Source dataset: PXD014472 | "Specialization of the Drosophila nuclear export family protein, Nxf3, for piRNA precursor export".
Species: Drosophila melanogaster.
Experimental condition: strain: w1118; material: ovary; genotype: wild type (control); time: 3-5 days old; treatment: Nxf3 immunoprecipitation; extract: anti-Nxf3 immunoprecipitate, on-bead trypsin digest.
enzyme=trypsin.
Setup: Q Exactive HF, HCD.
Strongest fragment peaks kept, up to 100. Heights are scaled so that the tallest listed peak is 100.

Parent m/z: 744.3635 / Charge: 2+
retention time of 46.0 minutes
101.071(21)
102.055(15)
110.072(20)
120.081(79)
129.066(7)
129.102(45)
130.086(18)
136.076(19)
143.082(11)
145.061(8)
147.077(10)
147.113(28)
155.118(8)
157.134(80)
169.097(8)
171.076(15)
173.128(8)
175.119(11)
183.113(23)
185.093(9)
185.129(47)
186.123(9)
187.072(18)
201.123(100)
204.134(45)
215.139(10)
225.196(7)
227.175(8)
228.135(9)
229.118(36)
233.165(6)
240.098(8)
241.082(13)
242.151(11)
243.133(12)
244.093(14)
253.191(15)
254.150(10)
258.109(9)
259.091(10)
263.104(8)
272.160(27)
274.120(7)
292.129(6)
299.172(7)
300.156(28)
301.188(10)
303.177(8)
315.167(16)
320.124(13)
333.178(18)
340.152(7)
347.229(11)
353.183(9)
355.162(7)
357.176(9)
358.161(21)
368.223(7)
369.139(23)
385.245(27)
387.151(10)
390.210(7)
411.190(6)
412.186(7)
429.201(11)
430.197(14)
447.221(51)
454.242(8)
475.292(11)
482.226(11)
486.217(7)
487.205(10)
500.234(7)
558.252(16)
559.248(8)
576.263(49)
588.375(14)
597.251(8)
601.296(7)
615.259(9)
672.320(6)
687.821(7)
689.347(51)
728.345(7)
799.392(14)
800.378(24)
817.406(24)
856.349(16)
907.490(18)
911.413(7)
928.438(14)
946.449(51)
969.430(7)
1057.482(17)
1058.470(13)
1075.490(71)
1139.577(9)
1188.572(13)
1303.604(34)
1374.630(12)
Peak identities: imm(Q) (101.07) | imm(E) (102.06) | y1-H2O (129.10) | y1-NH3 (130.09) | y1 (147.11) | a2 (157.13) | b2 (185.13) | y2-H2O (186.12) | internal AN[Deamidated] (187.07) | internal N[Deamidated]L-CO (201.12) | y2 (204.13) | internal LE-CO (215.14) | internal N[Deamidated]L (229.12) | internal EQ-H2O (240.10) | internal EE-H2O (241.08) | internal QL (242.15) | internal LE (243.13) | internal EN (244.09) | internal EQ (258.11) | internal EE (259.09) | a3 (272.16) | b3 (300.16) | y3-H2O (315.17) | y3 (333.18) | internal N[Deamidated]LE-H2O (340.15) | internal LEN (357.18) | internal N[Deamidated]LE (358.16) | internal EEQ-H2O (369.14) | internal EEQ (387.15) | internal AN[Deamidated]LE (429.20) | y4-NH3 (430.20) | y4 (447.22) | internal LENE (486.22) | internal N[Deamidated]LEE (487.21) | internal LEEQ (500.23) | y5-H2O (558.25) | y5 (576.26) | y6-NH3 (672.32) | y12++ (687.82) | y6 (689.35) | y7-NH3 (800.38) | y7 (817.41) | y8-H2O (928.44) | y8 (946.45) | y9-H2O (1057.48) | y9-NH3 (1058.47) | y9 (1075.49) | y10 (1188.57) | y11 (1303.60) | y12 (1374.63)
Match: IAN[Deamidated]LEEQLENEGK (99%)
Mods: deamidation on N3; Theoretical neutral mass: 1486.7151 Da; Error: -1.8 ppm; Protein's organism: Drosophila melanogaster; Precursor neutral mass: 1486.712 Da; Order not shown by the fragments: none